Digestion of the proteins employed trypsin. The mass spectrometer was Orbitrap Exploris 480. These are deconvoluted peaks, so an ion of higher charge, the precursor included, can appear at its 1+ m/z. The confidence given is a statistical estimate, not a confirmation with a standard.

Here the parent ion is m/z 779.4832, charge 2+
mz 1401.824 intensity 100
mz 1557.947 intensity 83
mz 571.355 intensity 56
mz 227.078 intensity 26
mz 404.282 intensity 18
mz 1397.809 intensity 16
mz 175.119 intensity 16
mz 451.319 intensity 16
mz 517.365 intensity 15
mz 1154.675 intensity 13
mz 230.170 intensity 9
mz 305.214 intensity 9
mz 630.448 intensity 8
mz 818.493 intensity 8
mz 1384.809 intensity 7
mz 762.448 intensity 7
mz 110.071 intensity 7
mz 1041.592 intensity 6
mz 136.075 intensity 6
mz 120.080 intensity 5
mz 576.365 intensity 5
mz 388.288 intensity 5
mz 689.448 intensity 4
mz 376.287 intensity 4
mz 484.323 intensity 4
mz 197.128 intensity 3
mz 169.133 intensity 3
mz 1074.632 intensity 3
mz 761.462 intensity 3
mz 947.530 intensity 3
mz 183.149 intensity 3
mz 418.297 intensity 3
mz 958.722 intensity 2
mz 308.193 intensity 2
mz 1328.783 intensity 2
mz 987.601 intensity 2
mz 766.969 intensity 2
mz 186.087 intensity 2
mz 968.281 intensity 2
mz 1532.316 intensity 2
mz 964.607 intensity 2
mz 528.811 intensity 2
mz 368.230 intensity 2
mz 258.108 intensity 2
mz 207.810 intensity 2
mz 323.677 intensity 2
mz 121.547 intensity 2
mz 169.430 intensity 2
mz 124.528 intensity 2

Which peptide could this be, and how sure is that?
(+304.21)-VLLIEDSPVLR - very high

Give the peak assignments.
175.12 [y1], 305.21 [cleaved tag], 376.29 [a1], 404.28 [b1], 484.32 [y4], 517.37 [b2], 571.36 [y5], 630.45 [b3], 987.60 [b6], 1041.59 [y9], 1074.63 [b7], 1154.68 [y10], 1557.95 [prec]

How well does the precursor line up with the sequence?
The calculated m/z comes out at 779.4804, for an error of +3.6 ppm.